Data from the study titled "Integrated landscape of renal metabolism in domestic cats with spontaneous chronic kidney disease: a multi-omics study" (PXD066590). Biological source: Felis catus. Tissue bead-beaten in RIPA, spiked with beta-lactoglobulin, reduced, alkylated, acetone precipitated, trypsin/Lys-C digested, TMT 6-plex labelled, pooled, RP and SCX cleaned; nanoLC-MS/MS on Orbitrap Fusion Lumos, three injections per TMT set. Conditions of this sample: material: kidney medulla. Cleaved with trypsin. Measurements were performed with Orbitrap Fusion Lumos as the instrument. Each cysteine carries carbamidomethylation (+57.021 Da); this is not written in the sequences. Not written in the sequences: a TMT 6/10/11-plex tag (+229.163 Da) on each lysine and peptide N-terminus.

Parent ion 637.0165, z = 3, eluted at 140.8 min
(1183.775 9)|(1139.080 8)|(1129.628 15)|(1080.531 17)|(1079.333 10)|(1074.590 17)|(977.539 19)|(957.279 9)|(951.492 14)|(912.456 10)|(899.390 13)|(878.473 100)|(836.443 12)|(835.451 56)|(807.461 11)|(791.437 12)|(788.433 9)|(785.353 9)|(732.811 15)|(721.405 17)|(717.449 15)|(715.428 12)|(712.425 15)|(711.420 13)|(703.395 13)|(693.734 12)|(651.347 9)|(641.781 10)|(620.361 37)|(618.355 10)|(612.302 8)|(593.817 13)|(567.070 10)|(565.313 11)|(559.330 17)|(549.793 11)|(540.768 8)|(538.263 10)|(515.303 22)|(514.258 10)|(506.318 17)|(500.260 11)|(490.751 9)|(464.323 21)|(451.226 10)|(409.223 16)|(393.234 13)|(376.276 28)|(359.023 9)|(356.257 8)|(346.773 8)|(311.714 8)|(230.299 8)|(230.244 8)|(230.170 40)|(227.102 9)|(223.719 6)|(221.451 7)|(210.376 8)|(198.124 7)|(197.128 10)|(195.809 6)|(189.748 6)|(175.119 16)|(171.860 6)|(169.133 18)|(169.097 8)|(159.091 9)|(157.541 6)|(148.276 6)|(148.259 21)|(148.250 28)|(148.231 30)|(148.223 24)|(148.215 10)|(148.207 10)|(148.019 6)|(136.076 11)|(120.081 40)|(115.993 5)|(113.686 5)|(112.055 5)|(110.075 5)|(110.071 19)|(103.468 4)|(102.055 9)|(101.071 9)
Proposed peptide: YLNTNPVGGLLEYAR
Confidence in the match: 99%
Not ruled out: none close
Calculated monoisotopic mass: 1908.0308 Da
From protein: Adenosine deaminase RNA specific (ADAR, A0ABI7YZ95)
Order taken from the database: G8-L10, Y13-A14
Matched peaks: y8 878.473, b5 835.451, whole tag 230.170, b3 620.361, y9 977.539, b4 721.405, y10 1074.590, b2 506.318, y1 175.119, y3 409.223, b4-H2O 703.395, b1 393.234, immonium Y 136.076, a5 807.461, y4 538.263, y5 651.347, immonium E 102.055